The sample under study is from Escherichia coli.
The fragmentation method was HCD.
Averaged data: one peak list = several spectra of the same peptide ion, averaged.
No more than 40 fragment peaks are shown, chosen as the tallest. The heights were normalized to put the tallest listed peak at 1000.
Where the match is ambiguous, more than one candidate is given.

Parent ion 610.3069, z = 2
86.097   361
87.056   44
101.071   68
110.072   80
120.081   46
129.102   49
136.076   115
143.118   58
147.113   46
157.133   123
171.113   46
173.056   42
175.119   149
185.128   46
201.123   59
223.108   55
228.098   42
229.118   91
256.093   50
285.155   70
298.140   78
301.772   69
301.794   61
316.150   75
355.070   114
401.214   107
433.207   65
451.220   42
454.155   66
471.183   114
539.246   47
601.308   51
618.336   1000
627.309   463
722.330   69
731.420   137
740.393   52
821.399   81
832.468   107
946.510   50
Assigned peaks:
y1 +R 175.119
y5 618.336
y6 +I 731.420
y7 +T 832.468
y8 +N 946.510
b2 +N(+0.98)G 173.056
b3-H2O 256.093
b5-H2O 471.183
imm. L/I 86.097
imm. N 87.056
imm. Q 101.071
imm. F 120.081
Candidate peptides:
  N(+0.98)GTNTIPFQAR, probability 99%
Explained intensity: 48%; Protein match: Type-1 fimbrial protein, A chain (fimA, P04128); Residues: 149-159; Order not shown by the fragments: N1-G2, P7-A10